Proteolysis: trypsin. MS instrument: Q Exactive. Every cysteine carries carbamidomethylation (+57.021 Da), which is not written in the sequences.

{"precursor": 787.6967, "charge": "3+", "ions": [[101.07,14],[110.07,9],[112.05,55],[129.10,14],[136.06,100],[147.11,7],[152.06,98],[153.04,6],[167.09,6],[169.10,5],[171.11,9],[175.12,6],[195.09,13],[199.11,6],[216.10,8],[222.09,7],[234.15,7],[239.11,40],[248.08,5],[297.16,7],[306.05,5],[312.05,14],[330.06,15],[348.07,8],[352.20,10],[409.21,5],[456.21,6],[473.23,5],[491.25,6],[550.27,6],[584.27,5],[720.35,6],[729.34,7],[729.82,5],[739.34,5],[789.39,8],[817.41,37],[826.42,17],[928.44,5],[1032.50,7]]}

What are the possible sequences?
THLS(+79.97)EKEPAQQSQPTQEQSK, 95% or THLSEKEPAQQS(+79.97)QPTQEQSK, 5%
Too few site-determining ions to place the modification firmly.

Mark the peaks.
Q immonium 101.07
H immonium 110.07
y1-H2O+ 129.10
y1+ 147.11
y2+ 234.15
b2+ 239.11
internal PAQ 297.16
b3+ 352.20
y7++ 409.21
internal PTQE 456.21
y8++ 473.23
y4+ 491.25
b5-H3PO4+ 550.27
internal PTQEQ 584.27
y6+ 720.35
y7+ 817.41
y8-NH3+ 928.44
y9+ 1032.50